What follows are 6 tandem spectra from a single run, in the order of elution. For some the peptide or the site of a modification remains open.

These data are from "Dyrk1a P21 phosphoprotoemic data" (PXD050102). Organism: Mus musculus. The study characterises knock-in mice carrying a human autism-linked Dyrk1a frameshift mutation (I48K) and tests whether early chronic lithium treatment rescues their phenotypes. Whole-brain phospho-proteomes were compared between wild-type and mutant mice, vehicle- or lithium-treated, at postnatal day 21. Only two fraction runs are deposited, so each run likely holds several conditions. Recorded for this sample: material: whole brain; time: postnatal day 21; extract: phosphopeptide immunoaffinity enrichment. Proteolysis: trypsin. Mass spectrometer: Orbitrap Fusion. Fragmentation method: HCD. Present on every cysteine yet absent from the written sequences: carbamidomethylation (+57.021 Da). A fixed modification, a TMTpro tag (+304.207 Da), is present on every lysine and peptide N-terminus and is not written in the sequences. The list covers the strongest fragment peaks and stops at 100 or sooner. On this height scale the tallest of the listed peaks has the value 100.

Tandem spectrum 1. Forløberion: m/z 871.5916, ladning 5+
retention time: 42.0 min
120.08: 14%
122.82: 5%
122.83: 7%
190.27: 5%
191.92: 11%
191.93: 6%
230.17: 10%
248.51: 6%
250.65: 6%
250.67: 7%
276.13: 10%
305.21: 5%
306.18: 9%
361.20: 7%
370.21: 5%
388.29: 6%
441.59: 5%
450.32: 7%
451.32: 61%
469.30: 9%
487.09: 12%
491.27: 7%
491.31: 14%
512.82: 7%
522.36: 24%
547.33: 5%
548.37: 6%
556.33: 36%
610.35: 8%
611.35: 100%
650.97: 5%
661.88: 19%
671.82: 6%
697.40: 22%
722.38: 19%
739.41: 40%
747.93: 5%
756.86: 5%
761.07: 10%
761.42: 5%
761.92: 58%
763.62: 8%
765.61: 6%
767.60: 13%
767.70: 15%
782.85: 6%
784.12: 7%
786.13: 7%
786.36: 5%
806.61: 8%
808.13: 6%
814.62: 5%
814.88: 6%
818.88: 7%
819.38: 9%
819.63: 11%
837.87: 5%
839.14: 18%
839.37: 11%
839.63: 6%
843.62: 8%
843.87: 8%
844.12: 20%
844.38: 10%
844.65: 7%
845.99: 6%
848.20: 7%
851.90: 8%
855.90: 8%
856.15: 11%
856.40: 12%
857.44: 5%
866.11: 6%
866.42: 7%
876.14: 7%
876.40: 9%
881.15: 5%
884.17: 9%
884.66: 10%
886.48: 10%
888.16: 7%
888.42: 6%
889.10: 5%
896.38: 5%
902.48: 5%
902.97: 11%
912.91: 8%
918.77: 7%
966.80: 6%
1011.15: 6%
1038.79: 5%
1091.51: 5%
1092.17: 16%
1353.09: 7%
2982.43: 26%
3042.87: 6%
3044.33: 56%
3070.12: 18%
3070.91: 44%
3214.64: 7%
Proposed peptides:
1) KAESSPNAEPS[Phospho]DEGNSREHS[Phospho]AGSCTNFQCK (0.30)
2) KAESSPNAEPS[Phospho]DEGNS[Phospho]REHSAGSCTNFQCK (0.30)
3) KAESSPNAEPS[Phospho]DEGNSREHSAGS[Phospho]CTNFQCK (0.10)
4) KAESSPNAEPSDEGNS[Phospho]REHS[Phospho]AGSCTNFQCK (0.05)
The fragments leave the site open.
Fragment assignments (best match): immonium F (120.08), cleaved tag (305.21), y2 2+ (306.18), y3 2+ (370.21), y1 (451.32), b3 2+ (469.30), b4 2+ (512.82), b5-H2O 2+ (547.33), b5 2+ (556.33), y2 (611.35), b7 2+ (661.88), b8 2+ (697.40), y3-NH3 (722.38), y3 (739.41), b9 2+ (761.92), y4 (886.48), b12-H3PO4 2+ (902.48), b12-H3PO4 2+ isotope (902.97)

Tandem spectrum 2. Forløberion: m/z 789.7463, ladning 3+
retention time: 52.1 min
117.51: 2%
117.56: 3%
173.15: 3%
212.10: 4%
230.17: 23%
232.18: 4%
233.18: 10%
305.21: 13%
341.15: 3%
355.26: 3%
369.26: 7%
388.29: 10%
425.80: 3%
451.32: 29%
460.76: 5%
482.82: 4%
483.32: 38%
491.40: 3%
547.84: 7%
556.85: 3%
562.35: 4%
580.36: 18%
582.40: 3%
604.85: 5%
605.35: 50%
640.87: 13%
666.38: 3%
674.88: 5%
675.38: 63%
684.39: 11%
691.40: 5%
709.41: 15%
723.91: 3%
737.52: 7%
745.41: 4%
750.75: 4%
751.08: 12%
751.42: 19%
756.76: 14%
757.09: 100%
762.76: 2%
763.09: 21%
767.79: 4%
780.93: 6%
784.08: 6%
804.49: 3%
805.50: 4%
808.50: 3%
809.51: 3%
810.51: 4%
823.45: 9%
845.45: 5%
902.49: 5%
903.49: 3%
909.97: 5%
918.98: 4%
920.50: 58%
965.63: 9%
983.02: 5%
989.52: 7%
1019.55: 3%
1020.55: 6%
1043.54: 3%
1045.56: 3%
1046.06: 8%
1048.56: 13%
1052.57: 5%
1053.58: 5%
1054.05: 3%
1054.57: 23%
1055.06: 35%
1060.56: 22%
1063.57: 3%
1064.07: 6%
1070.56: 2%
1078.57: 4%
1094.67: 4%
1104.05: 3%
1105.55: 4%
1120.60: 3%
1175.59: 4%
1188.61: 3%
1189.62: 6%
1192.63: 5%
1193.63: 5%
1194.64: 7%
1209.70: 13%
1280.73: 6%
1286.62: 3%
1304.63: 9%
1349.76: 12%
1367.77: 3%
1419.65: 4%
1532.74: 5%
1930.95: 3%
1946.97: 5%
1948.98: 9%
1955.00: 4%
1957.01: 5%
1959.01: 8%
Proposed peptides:
1) KLDEDAS[Phospho]PNEEK (0.99)
Order not fixed by the main ion series: none
Fragment assignments: internal PN (212.10), cleaved tag (305.21), internal PNE (341.15), b1 2+ (369.26), b2 2+ (425.80), y1 (451.32), y5 2+ (460.76), b3 2+ (483.32), b4 2+ (547.84), y2-H2O (562.35), y2 (580.36), b5 2+ (605.35), b6 2+ (640.87), b7-H3PO4 2+ (675.38), y3-H2O (691.40), y3 (709.41), b8-H3PO4 2+ (723.91), b1 (737.52), prec-H3PO4 3+ (757.09), b9-H3PO4 2+ (780.93), prec-NH3 3+ (784.08), y4 (823.45), b10-H3PO4 2+ (845.45), y5-H2O (902.49), b11-H3PO4 2+ (909.97), y5 (920.50), b3 (965.63), y6-H3PO4 (989.52), y7-H3PO4 (1060.56), b4 (1094.67), y8-H3PO4 (1175.59), b5 (1209.70), b6 (1280.73), y9-H3PO4 (1304.63), b7-H3PO4 (1349.76), y10-H3PO4 (1419.65), y11-H3PO4 (1532.74)

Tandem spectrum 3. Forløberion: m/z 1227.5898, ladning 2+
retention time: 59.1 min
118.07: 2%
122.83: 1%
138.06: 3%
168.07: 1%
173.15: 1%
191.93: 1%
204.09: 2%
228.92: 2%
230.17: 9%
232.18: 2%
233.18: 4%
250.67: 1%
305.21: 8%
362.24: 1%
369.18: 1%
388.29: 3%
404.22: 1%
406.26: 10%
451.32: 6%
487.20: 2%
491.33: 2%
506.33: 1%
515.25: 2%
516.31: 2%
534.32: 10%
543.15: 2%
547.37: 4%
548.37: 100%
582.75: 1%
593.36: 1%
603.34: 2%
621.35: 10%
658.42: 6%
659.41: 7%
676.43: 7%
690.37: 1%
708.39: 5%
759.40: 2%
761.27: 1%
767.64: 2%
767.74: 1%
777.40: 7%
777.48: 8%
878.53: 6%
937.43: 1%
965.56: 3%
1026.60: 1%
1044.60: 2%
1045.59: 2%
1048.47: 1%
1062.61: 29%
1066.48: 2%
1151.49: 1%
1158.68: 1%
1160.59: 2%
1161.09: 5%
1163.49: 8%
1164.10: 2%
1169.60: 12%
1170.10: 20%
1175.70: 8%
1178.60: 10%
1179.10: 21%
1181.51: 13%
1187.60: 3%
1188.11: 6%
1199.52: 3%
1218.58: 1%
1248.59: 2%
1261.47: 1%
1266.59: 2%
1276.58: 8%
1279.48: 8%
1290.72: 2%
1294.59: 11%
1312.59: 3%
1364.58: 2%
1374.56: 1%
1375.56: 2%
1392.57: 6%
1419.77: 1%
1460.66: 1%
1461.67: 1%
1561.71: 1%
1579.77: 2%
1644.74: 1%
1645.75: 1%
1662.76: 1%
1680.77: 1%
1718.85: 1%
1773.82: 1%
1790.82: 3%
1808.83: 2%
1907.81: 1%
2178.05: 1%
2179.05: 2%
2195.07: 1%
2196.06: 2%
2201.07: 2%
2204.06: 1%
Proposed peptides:
1) TQSSS[Phospho]CEDLPSTTQPK (0.95)
Order not fixed by the main ion series: S5-C6
Fragment assignments: cleaved tag (305.21), b1 (406.26), y1 (451.32), a2 (506.33), internal PSTTQ (515.25), b2-H2O (516.31), b2 (534.32), y2 (548.37), a3 (593.36), b3-H2O (603.34), b3 (621.35), y3-H2O (658.42), y3-NH3 (659.41), y3 (676.43), b4-H2O (690.37), b4 (708.39), b5-H3PO4 (777.40), y4 (777.48), y5 (878.53), b6-H3PO4 (937.43), y6 (965.56), y7-H2O (1044.60), y7-NH3 (1045.59), y7 (1062.61), b7-H3PO4 (1066.48), y8-NH3 (1158.68), y8 (1175.70), prec-H3PO4 2+ (1178.60), prec-H3PO4 2+ isotope (1179.10), b8-H3PO4 (1181.51), prec-H2O 2+ (1218.58), b8-H2O (1261.47), b8 (1279.48), y9 (1290.72), b9-H3PO4 (1294.59), a9 (1364.58), b9-H2O (1374.56), b9-H2O isotope (1375.56), b9 (1392.57), y10 (1419.77), b13-H3PO4 (1680.77), b14-H3PO4 (1808.83)

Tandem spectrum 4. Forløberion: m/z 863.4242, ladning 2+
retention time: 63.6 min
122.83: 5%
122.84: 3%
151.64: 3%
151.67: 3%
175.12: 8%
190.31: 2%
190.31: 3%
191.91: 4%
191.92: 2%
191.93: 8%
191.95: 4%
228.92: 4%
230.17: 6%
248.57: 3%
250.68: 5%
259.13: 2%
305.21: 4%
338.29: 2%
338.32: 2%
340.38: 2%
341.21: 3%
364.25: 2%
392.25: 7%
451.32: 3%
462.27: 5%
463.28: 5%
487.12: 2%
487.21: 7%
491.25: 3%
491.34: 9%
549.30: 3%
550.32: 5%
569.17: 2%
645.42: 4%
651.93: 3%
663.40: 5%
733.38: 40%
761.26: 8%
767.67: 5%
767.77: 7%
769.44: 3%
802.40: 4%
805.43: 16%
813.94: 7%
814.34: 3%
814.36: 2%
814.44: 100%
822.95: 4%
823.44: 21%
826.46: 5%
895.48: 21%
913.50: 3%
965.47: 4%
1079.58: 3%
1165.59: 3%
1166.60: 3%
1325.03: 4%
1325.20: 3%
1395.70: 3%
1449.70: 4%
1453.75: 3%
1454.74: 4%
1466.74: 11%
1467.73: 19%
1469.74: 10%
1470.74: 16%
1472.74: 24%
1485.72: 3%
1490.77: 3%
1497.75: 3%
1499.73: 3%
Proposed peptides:
1) SASLYS[Phospho]PSSTVSR (0.95)
Order not fixed by the main ion series: P7-S8, T10-S12
Fragment assignments: y1 (175.12), cleaved tag (305.21), a1 (364.25), b1 (392.25), y4 (462.27), b2 (463.28), y5 (549.30), b3 (550.32), b4 (663.40), y7 (733.38), y8-H3PO4 (802.40), prec-H3PO4 2+ (814.44), b5 (826.46), b6-H3PO4 (895.48), y9-H3PO4 (965.47), b8-H3PO4 (1079.58), y11-H3PO4 (1165.59), b9-H3PO4 (1166.60), b12-H3PO4 (1453.75)

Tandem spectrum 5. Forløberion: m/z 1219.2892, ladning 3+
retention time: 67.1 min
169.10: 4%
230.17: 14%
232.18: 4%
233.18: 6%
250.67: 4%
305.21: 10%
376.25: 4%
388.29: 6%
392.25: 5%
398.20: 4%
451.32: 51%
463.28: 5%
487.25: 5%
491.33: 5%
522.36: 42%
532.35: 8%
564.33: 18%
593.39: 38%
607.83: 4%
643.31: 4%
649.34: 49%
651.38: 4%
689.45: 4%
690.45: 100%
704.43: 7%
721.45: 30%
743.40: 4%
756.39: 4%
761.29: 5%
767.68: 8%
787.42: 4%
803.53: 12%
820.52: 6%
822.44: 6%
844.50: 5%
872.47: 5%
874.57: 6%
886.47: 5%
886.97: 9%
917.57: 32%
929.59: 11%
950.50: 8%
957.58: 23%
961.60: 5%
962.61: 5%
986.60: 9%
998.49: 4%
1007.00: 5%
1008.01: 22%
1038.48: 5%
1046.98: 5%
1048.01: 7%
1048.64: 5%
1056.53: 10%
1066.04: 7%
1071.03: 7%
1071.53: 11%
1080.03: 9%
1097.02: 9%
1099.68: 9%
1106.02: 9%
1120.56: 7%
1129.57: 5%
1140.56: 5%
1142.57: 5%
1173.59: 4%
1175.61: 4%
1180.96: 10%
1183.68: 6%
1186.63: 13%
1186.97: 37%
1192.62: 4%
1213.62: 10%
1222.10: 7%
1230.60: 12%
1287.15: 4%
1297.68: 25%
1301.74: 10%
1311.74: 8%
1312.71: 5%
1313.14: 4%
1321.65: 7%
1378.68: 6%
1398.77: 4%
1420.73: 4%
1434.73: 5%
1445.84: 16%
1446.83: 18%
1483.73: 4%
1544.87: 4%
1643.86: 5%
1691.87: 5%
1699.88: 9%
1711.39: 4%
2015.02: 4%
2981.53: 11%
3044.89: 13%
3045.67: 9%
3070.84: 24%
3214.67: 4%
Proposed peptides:
1) ARPSQLPEQSSSAQQNGSVSDIS[Phospho]PVQAAK (0.98)
Order not fixed by the main ion series: P3-Q5, P7-E8, S12-A13, N16-S23
Fragment assignments: cleaved tag (305.21), b1 (376.25), y1 (451.32), y2 (522.36), b2 (532.35), y3 (593.39), y10-H3PO4 2+ (651.38), y4-NH3 (704.43), y4 (721.45), b11 2+ (743.40), y5 (820.52), b13 2+ (822.44), b5 (844.50), b14 2+ (886.47), b14 2+ isotope (886.97), y6 (917.57), a6 (929.59), b15 2+ (950.50), b6 (957.58), y7-H3PO4 (986.60), y16 2+ (1007.00), b18-NH3 2+ (1071.03), b18-NH3 2+ isotope (1071.53), y8-H3PO4 (1099.68), b19-NH3 2+ (1120.56), b8 (1183.68), prec-H3PO4 3+ (1186.63), prec-H3PO4 3+ isotope (1186.97), prec-NH3 3+ (1213.62), y10-H3PO4 (1301.74), b9 (1311.74), b10 (1398.77), y13-H3PO4 (1544.87), b13 (1643.86)

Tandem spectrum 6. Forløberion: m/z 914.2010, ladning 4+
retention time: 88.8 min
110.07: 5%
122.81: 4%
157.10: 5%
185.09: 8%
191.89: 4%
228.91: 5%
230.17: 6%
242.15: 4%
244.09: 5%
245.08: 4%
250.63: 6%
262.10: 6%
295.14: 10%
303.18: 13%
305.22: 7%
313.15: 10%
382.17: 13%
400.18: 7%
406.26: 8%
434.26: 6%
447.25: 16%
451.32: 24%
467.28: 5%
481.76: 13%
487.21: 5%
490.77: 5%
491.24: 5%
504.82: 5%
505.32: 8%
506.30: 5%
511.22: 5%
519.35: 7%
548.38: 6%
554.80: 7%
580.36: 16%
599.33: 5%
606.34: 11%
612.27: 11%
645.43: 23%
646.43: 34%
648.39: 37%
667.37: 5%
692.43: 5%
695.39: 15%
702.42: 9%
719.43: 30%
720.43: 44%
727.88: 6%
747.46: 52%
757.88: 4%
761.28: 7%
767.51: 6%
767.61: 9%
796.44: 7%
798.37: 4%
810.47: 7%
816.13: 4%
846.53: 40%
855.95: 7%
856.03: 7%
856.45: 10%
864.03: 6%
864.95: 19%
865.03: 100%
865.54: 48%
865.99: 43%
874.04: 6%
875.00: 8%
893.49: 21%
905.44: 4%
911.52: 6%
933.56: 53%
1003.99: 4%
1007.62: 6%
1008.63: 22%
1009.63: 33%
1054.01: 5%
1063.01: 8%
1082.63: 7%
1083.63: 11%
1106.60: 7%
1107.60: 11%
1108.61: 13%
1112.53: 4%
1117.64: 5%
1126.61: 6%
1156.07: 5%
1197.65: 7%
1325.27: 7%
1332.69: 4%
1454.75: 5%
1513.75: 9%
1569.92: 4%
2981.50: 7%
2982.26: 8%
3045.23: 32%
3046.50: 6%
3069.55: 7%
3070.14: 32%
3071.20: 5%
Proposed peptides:
1) TLEVVSPSQSVTGSAGHTPYYQS[Phospho]PTDEK (0.95)
Order not fixed by the main ion series: P7-S8, Q9-S23
Fragment assignments: immonium H (110.07), internal PSQ-H2O (295.14), cleaved tag (305.22), internal PSQ (313.15), internal SPSQ (400.18), b1 (406.26), y5 2+ (447.25), y1 (451.32), y6-H3PO4 2+ (481.76), b2 (519.35), y2 (580.36), b3 (648.39), y3 (695.39), b4 (747.46), y4 (796.44), b5 (846.53), y5 (893.49), b6 (933.56), y17-H3PO4 2+ (1063.01), b8 (1117.64), y19-H3PO4 2+ (1156.07), y10-H3PO4 (1513.75)